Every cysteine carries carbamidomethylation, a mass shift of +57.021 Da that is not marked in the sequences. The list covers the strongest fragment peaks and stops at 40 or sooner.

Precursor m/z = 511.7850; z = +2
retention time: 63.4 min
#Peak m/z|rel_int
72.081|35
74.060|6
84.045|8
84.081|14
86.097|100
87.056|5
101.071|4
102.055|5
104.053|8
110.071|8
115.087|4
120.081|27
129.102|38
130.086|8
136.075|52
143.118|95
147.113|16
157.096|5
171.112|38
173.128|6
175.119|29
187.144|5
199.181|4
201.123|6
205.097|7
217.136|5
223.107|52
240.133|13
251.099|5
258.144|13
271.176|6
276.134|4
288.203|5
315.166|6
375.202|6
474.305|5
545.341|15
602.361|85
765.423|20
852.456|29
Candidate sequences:
- GLSYGGSLIR: 99%
Mods: none | Theoretical neutral mass: 1021.5556 Da | Explained intensity: 65% | Neutral mass: 1021.555 Da | Residues the ladder does not order: G1-L2, G6-L8
Fragment annotation:
- 86.097: L/I immonium
- 136.075: Y immonium
- 143.118: a2
- 171.112: b2
- 173.128: internal LS-CO
- 175.119: y1
- 201.123: internal LS
- 240.133: b3-H2O
- 258.144: b3
- 271.176: y2-NH3
- 288.203: y2
- 315.166: internal GGSL
- 545.341: y5
- 602.361: y6
- 765.423: y7
- 852.456: y8

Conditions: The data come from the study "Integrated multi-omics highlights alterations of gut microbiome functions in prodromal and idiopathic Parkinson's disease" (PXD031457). enzyme=trypsin. The instrument was Q Exactive HF.